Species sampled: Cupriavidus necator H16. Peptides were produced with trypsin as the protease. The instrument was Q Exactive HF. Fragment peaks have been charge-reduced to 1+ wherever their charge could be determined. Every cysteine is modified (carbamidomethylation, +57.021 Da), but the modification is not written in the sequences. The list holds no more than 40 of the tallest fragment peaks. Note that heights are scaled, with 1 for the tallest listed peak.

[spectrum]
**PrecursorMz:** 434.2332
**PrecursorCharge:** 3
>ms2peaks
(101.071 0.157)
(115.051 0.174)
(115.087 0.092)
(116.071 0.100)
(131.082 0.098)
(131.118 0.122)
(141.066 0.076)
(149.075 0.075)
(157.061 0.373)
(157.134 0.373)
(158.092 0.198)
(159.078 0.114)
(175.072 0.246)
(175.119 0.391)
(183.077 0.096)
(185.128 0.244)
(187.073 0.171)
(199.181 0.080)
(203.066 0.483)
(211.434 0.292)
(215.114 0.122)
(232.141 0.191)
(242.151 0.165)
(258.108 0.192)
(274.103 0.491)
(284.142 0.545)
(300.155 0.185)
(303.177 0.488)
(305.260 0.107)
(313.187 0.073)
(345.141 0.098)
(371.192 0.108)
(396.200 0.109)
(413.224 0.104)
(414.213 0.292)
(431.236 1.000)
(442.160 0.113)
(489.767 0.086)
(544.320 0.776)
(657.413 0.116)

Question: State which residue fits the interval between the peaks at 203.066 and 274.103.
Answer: The residue mass of alanine (A) is 71.037, which matches the gap of 71.037.

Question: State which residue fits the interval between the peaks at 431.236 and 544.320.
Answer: A residue mass of 113.084, that of leucine or isoleucine (L/I), matches the observed gap of 113.084.

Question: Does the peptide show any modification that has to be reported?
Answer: No reportable modification.

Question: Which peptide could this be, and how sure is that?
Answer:
  SDALADALLQAGR: 0.99

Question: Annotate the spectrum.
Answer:
Imm-Q 101.071
internal AL-CO 157.134
y1-NH3 158.092
internal DA-CO 159.078
a2 175.072
y1 175.119
internal AL 185.128
internal DA 187.073
b2 203.066
y2-NH3 215.114
y2 232.141
internal LQ 242.151
internal ADA 258.108
b3 274.103
internal DAL 300.155
y3 303.177
internal LQA 313.187
internal DALA 371.192
y4-H2O 413.224
y4-NH3 414.213
y4 431.236
y5 544.320

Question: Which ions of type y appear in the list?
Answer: y1, y2, y3, y4 and y5.